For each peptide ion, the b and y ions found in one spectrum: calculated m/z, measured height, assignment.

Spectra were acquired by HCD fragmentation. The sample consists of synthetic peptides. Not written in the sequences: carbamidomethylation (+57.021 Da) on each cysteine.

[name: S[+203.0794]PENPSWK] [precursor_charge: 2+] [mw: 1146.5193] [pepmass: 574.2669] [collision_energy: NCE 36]
Peak m/z;RelativeIntensity;Ion
147.113;20.00;y1+
333.192;17.00;y2+
420.224;5.00;y3+
429.211;21.00;y7++
517.277;100.00;y4+
631.320;34.01;y5+
760.362;22.00;y6+
857.415;5.00;y7+

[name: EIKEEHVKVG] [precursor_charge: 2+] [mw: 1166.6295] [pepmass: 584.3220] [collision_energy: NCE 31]
Peak m/z;RelativeIntensity;Ion
175.108;46.66;y2+
243.134;17.77;b2+
303.203;100.00;y3+
383.690;20.00;b6++
402.271;20.00;y4+
463.259;88.87;y8++
497.272;60.01;b8++
500.271;17.77;b4+
519.801;42.21;y9++
539.330;28.88;y5+
546.806;57.76;b9++
629.314;13.33;b5+
668.373;24.44;y6+
766.373;44.43;b6+
797.415;46.66;y7+
865.441;93.31;b7+
925.510;88.87;y8+
993.536;20.00;b8+

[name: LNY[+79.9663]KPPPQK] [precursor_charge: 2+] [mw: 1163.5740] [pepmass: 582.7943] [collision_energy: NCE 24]
Peak m/z;RelativeIntensity;Ion
147.113;12.00;y1+
228.134;26.00;b2+
275.171;2.00;y2+
372.224;11.00;y3+
469.231;20.00;y7++
471.164;22.00;b3+
509.742;10.00;b8++
526.252;75.98;y8++
566.330;100.00;y5+
599.259;40.99;b4+
694.425;9.00;y6+
696.312;8.00;b5+
890.417;2.00;b7+
937.454;43.99;y7+
1018.476;12.00;b8+
1051.497;7.00;y8+

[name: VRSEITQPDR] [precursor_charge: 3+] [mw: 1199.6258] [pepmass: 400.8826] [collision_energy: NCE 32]
Peak m/z;RelativeIntensity;Ion
175.119;50.00;y1+
194.103;14.00;y3++
236.629;3.00;b4++
256.177;4.00;b2+
290.146;12.00;y2+
343.209;8.00;b3+
343.695;9.00;b6++
387.199;100.00;y3+
472.251;89.99;b4+
515.257;12.00;y4+
585.336;35.01;b5+
616.305;10.00;y5+
686.383;9.00;b6+
814.442;2.00;b7+

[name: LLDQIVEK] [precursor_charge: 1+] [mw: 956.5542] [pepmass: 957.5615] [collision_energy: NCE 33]
Peak m/z;RelativeIntensity;Ion
147.113;8.00;y1+
227.175;37.01;b2+
276.155;13.00;y2+
342.202;29.00;b3+
375.224;32.01;y3+
470.261;100.00;b4+
488.308;18.99;y4+
583.345;37.01;b5+
616.366;14.00;y5+
682.413;13.00;b6+
731.393;13.00;y6+
811.456;4.00;b7+
844.477;4.00;y7+

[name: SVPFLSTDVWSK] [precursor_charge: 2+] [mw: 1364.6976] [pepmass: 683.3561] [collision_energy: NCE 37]
Peak m/z;RelativeIntensity;Ion
147.113;20.00;y1+
187.108;18.99;b2+
234.145;50.00;y2+
284.160;5.00;b3+
420.224;100.00;y3+
519.293;42.99;y4+
590.306;9.00;y10++
634.320;16.00;y5+
732.393;6.00;b7+
735.367;23.00;y6+
822.399;87.99;y7+
935.483;96.00;y8+
1082.552;54.98;y9+
1179.604;16.00;y10+